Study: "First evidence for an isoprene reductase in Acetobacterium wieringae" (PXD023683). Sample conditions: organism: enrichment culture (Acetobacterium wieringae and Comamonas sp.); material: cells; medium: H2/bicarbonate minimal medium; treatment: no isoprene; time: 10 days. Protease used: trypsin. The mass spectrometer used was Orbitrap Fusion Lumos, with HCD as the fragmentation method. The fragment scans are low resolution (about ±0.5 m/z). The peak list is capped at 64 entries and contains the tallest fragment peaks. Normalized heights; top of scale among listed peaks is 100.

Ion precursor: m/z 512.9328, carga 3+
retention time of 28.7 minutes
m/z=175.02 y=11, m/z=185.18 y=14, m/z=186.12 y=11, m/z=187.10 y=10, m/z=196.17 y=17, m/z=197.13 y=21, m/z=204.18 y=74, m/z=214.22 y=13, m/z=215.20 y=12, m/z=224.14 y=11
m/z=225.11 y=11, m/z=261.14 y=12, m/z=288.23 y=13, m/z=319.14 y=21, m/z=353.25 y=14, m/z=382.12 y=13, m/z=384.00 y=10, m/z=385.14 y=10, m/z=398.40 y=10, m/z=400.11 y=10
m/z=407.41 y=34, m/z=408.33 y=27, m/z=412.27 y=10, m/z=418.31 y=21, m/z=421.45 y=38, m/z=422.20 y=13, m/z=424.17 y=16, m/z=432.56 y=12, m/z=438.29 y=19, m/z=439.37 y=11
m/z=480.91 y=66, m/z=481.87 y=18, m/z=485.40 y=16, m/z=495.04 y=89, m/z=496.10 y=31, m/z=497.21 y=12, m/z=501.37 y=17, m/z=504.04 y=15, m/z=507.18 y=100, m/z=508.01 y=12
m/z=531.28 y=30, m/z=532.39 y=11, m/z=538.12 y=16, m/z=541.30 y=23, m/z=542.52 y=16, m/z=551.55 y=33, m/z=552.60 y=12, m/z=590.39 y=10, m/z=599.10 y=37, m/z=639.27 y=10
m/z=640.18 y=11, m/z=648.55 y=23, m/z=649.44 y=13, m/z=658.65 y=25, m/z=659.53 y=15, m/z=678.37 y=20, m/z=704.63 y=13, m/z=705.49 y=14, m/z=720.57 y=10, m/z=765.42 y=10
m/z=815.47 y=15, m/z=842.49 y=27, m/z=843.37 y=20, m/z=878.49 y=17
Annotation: {"204.18": "y(2) +GK", "319.14": "y(3) +N[Deamidated]", "418.31": "y(4) +V", "531.28": "y(5) +L", "678.37": "y(6) +F", "815.47": "y(7) +H", "541.30": "y(9)++ +HE", "599.10": "y(10)++ +D", "648.55": "y(11)++ +V", "224.14": "b(2)-H2O", "507.18": "precursor-H2O+++", "532.39": "y(5) isotope"}
Hits:
- QLVDHEHFLVN[Deamidated]GK (0.99)
Formula: C69H105N19O21; Mass error: +2.2 ppm; Intensity explained: 29%; Backbone bonds with an ion: 9 of 12; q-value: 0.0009; Measured neutral mass: 1535.777 Da; Order not shown by the fragments: Q1-L2, H5-E6, G12-K13